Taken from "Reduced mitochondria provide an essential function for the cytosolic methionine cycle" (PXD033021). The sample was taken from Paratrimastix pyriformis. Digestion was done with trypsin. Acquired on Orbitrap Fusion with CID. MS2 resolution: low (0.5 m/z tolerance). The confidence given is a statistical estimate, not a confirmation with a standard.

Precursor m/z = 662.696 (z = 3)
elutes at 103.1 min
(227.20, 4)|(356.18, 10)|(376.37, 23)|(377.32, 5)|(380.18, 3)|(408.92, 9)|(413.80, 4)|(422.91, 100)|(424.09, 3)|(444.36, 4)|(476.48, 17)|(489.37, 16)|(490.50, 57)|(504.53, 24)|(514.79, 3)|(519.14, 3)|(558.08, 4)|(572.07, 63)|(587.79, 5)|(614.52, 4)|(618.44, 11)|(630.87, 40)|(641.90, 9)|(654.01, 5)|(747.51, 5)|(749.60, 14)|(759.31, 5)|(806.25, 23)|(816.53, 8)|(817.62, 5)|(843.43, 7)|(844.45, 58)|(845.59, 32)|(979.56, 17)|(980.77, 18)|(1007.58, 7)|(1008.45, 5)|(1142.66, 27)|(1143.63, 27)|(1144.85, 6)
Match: [+229.1629]-TLPAM[+15.9949]GYYPEQ[+0.9840]IK[+229.1629] 0.99
Modifications: a TMT 6/10/11-plex tag on the N-terminus, oxidation on M5, deamidation on Q11 and a TMT 6/10/11-plex tag on K13
Formula: C86[13C]8H146N16[15N]2O26S
Share of listed intensity explained: 75%
Source protein: Cobalamin synthesis protein P47K (PAPYR_6463, A0ABQ8UME8)
Residues: 931-943
Organism: Paratrimastix pyriformis
Observed mass: 1985.066 Da
Fragment matches: y1 = 376.37, y1 M+1 = 377.32, b6 2+ = 408.92, y5 2+ = 422.91, b2 = 444.36, y2 = 489.37, b7 2+ = 490.50, y6 2+ = 504.53, b8 2+ = 572.07, y8 2+ = 614.52, y3 = 618.44, y4 = 747.51, b11 2+ = 749.60, b12 2+ = 806.25, b6 = 816.53, b6 M+1 = 817.62, y5 = 844.45, y5 M+1 = 845.59, b7 = 979.56, y6 = 1007.58, y6 M+1 = 1008.45, b8 = 1142.66